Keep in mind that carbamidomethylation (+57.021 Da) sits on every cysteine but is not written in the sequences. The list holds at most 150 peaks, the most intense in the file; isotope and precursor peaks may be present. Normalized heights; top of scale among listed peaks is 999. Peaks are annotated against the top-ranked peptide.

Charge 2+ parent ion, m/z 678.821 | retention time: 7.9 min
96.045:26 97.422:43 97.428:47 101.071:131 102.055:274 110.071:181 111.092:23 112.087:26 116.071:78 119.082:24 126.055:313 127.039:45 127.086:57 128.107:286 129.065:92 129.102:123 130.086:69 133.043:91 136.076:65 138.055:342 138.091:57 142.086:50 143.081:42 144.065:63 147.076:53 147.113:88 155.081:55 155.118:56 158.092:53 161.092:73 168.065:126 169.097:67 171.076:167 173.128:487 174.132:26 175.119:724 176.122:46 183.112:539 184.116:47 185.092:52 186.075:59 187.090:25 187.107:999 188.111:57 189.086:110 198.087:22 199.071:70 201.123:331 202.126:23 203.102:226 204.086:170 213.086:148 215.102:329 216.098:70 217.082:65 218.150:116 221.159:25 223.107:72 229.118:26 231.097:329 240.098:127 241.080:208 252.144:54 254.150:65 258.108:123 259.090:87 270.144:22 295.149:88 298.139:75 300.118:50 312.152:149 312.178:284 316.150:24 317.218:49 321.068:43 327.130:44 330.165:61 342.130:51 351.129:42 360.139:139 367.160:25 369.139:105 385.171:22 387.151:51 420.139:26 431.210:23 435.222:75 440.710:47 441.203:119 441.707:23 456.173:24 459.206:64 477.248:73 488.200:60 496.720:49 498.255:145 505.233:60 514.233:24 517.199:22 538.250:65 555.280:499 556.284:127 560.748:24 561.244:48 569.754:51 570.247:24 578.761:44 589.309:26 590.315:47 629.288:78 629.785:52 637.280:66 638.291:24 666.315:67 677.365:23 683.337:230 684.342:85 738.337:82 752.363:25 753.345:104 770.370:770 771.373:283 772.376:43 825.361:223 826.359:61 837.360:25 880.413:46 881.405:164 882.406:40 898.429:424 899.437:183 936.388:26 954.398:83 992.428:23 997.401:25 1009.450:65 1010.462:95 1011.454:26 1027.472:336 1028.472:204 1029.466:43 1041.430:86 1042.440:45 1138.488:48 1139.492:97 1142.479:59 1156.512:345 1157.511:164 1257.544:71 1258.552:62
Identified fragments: Q immonium 101.071, E immonium 102.055, H immonium 110.071, R-NH3 immonium 112.087, y1-NH3 158.092, a2 173.128, a2 13C 174.132, y1 175.119, y1 13C 176.122, b2-H2O 183.112, b2-H2O 13C 184.116, internal-QS-H2O 198.087, b2 201.123, b2 13C 202.126, internal-TE-CO 203.102, internal-TE-H2O 213.086, internal-QS 216.098, internal-TE 231.097, internal-EQ-H2O 240.098, internal-EE-H2O 241.080, internal-EQ 258.108, internal-EE 259.090, y2-NH3 295.149, b3-H2O 312.152, y2 312.178, b3 330.165, internal-TEE-H2O 342.130, internal-TEE 360.139, internal-EEQ-H2O 369.139, internal-EEQ 387.151, y7-H2O++ 440.710, b4-H2O 441.203, b4 459.206, internal-TEEQ 488.200, y3 498.255, y8-H2O++ 505.233, y8++ 514.233, y4-NH3 538.250, y4 555.280, y4 13C 556.284, y9-H2O++ 569.754, b5-NH3 570.247, y9++ 578.761, y10++ 629.288, y10++ 13C 629.785, y5-NH3 666.315, y5 683.337, y5 13C 684.342, y6-H2O 752.363, y6-NH3 753.345, y6 770.370, y6 13C 771.373, y6 13C2 772.376, y7-H2O 880.413, y7-NH3 881.405, y7-NH3 13C 882.406, y7 898.429, y7 13C 899.437, y8-H2O 1009.450, y8 1027.472, y8 13C 1028.472, y8 13C2 1029.466, y9-H2O 1138.488, y9-NH3 1139.492, y9 1156.512, y9 13C 1157.511
Best match: VTEEQSQGWHR - 0.99
Calculated monoisotopic mass: 1355.6218 Da; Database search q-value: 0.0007; Protein's organism: Homo sapiens; Neutral mass: 1355.627 Da; Residues the ladder does not order: none

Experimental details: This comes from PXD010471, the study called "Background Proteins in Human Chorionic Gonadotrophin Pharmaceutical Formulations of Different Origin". Sample source (organism): Homo sapiens. The proteins were cleaved with trypsin. The fragmentation method was HCD, and the measurements were made on Q Exactive.